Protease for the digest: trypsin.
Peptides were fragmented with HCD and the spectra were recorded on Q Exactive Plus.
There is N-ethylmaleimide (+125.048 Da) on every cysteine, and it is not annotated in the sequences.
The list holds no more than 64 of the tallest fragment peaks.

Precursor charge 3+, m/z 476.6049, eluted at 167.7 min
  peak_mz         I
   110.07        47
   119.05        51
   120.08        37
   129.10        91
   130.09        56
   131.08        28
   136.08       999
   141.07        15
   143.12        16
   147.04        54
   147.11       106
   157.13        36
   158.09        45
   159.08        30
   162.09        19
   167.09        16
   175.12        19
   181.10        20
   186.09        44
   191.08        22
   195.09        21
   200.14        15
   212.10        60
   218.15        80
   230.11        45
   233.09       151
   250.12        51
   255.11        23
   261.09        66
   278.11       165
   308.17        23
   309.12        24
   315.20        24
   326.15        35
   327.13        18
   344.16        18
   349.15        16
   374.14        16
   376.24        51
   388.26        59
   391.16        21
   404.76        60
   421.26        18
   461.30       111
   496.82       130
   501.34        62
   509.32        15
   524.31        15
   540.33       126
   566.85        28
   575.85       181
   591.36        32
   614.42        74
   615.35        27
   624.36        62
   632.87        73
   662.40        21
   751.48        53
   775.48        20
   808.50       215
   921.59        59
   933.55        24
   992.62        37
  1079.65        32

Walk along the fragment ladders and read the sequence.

The 3+ precursor at m/z 476.6049 corresponds to a neutral mass of 1426.793 Da.

y series, read from the C-terminus, starting from water plus a proton (19.018):
y1 147.11: +128.09 = K
y2 218.15: +71.04 = A
y4 388.26: +170.11 = perhaps A + V, or G + L/I (order unknown)
y5 501.34: +113.08 = L/I
y6 614.42: +113.08 = L/I
y7 751.48: +137.06 = H
y8 808.50: +57.02 = G
y9 921.59: +113.09 = L/I
y10 992.62: +71.03 = A
y11 1079.65: +87.03 = S
From the final y ion to the full peptide (MH+): 348.15 = a gap of unknown composition

Stepping through the b ions from the N-terminus, beginning from a proton (1.007):
b2 278.11: +277.10 = perhaps N + Y (order unknown)
b3 349.15: +71.04 = A

Putting the steps together: (277.10 Da)ASALGHLL(170.11 Da)AK. This is not a full sequence. Leu and Ile weigh the same, so both are written L.

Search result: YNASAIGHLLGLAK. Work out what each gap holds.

Gap 277.10 -> YN (277.106)
Gap 170.11 -> GL (170.106)
Peptide mass: 1426.793 Da (calculated).

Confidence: firm
Labelled peaks: 147.11 = y1+, 218.15 = y2+, 388.26 = y4+, 501.34 = y5+, 614.42 = y6+, 751.48 = y7+, 376.24 = y7++, 808.50 = y8+, 404.76 = y8++, 921.59 = y9+, 461.30 = y9++, 992.62 = y10+, 496.82 = y10++, 1079.65 = y11+, 540.33 = y11++, 575.85 = y12++, 632.87 = y13++, 278.11 = b2+, 349.15 = b3+, 129.10 = y1-H2O+, 130.09 = y1-NH3+, 200.14 = y2-H2O+, 566.85 = y12-H2O++, 624.36 = y13-NH3++, 261.09 = b2-NH3+, 250.12 = a2+, 131.08 = AS-CO internal, 141.07 = AS-H2O internal, 158.09 = NA-CO internal, 159.08 = AS internal, 167.09 = GH-CO internal, 186.09 = NA internal, 195.09 = GH internal, 212.10 = ASA-H2O internal, 230.11 = ASA internal, 308.17 = IGH internal, 344.16 = NASA internal, 421.26 = IGHL internal, 110.07 = H immonium, 136.08 = Y immonium